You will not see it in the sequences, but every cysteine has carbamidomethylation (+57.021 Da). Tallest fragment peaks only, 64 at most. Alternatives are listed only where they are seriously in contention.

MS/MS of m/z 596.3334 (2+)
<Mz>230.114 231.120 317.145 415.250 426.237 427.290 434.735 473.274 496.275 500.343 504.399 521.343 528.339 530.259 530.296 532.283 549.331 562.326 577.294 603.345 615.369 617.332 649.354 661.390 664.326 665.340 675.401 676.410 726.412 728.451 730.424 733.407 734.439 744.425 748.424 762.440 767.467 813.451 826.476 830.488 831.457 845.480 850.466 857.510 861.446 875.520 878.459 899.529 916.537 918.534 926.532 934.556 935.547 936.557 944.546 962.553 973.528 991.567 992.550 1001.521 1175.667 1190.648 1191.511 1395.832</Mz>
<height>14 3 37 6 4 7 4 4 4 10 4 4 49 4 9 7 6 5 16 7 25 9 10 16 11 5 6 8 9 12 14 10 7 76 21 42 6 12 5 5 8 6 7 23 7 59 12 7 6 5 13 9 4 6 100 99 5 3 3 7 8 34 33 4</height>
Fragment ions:
230.11: y2 +PN
317.15: y3 +S
577.29: y5 +FL
664.33: y6 +S
878.46: y7 +K[hydroxyisobutyryl]
496.28: y8++ +L
528.34: b4
615.37: b5 +S
762.44: b6 +F
875.52: b7 +L
962.55: b8 +S
861.45: y7-NH3
973.53: y8-H2O
744.43: b6-H2O
857.51: b7-H2O
944.55: b8-H2O
473.27: b8-NH3++
500.34: a4
734.44: a6
934.56: a8
427.29: internal VLK[hydroxyisobutyryl]
562.33: internal LK[hydroxyisobutyryl]SF
Possible sequences:
  TVLK[hydroxyisobutyryl]SFLSPN: 90%
Explained intensity: 63%; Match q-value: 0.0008; From protein: ATP synthase peripheral stalk subunit OSCP, mitochondrial (Atp5po, Q9DB20); Protein positions: 159-168; Precursor neutral mass: 1190.652 Da; Order not shown by the fragments: T1-V2, P9-N10

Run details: The sample under study is from Mus musculus. Sample details: material: kidney. Enzymatic digestion was performed using trypsin. Spectra were acquired on timsTOF Pro. The peak lists were processed by MaxQuant, which moves fragments of known charge to their 1+ m/z.